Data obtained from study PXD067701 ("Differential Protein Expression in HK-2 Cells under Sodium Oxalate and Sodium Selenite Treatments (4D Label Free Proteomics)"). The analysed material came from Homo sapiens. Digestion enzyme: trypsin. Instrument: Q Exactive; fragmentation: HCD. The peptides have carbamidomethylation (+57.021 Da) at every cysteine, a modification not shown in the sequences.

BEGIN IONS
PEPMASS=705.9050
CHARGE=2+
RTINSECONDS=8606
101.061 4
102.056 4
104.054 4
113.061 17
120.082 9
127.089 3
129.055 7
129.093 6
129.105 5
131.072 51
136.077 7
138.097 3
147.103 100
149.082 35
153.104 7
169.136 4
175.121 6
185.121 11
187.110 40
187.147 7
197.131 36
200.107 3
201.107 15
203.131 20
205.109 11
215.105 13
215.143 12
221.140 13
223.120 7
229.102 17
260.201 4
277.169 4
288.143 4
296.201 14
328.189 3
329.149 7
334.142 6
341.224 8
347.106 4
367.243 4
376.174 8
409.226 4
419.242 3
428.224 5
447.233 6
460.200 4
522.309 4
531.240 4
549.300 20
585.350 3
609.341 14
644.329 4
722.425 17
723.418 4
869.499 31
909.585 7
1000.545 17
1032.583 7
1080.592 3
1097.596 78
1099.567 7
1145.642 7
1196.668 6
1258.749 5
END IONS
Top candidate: LTVPMFLSLFSR [almost certain, 99%]
PTMs: none | Theoretical neutral mass: 1409.7741 Da | Precursor mass error: +15.1 ppm | Intensity explained: 36% | Bond coverage: 9 of 11 | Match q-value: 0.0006 | Neutral mass: 1409.795 Da | Residues the ladder does not order: L1-T2, F10-S11
Fragment ions: 104.054 immonium M, 120.082 immonium F, 175.121 y1+, 187.147 a2+, 197.131 b2-H2O+, 215.143 b2+, 296.201 b3-H2O+, 376.174 internal PMF, 409.226 y3+, 522.309 y4+, 549.300 y9++, 609.341 y5+, 722.425 y6+, 869.499 y7+, 1000.545 y8+, 1097.596 y9+, 1196.668 y10+